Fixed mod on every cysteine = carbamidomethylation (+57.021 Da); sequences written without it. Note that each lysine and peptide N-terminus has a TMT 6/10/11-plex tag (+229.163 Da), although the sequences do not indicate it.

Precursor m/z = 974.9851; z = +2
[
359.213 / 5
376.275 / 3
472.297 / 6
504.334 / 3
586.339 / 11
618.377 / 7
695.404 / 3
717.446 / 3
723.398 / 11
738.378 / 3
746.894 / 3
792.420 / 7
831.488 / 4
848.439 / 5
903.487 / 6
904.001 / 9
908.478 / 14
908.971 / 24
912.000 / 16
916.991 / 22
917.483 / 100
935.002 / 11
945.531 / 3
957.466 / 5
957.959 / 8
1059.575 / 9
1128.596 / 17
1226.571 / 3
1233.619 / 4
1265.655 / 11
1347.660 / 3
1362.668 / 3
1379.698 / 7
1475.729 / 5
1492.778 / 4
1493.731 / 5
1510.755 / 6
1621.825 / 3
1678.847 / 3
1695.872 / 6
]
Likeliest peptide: EINHS(+79.97)NNNVNQK (confidence 0.99)
Calculated mass: 1947.9569 Da; Matched intensity: 34%; Cleavages seen: 11 of 11; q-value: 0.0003; Source protein: Basal complex transmembrane protein 2 (PF3D7_0704100, C0H4K4); Protein positions: 1916-1927; Observed mass: 1947.956 Da; Residues whose order the peaks leave open: none
Peak labels: 376.275 -> y(1), 504.334 -> y(2), 618.377 -> y(3), 717.446 -> y(4), 831.488 -> y(5), 945.531 -> y(6), 1059.575 -> y(7), 1226.571 -> y(8), 359.213 -> b(1), 472.297 -> b(2), 586.339 -> b(3), 723.398 -> b(4), 1128.596 -> y(8)-H3PO4, 1265.655 -> y(9)-H3PO4, 1379.698 -> y(10)-H3PO4, 1492.778 -> y(11)-H3PO4, 746.894 -> y(11)-H3PO4(2+), 792.420 -> b(5)-H3PO4, 1233.619 -> b(9)-H3PO4, 1347.660 -> b(10)-H3PO4, 1475.729 -> b(11)-H3PO4, 695.404 -> a(4)

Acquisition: The origin of the sample is Plasmodium falciparum 3D7. The sample: strain: 3D7 DiCre PP7-HA:loxP; material: schizonts (saponin-lysed parasite pellet); medium: RPMI 1640 with Albumax II in human erythrocytes; extract: SMOAC phosphopeptide enrichment, basic reversed-phase fractionation; tmt channels: vehicle (DMSO) vs rapamycin-induced PP7 disruption, 5 each; fraction: fraction 4. The proteins had been digested by trypsin. The measurements used Orbitrap Eclipse as the mass spectrometer and CID for fragmentation.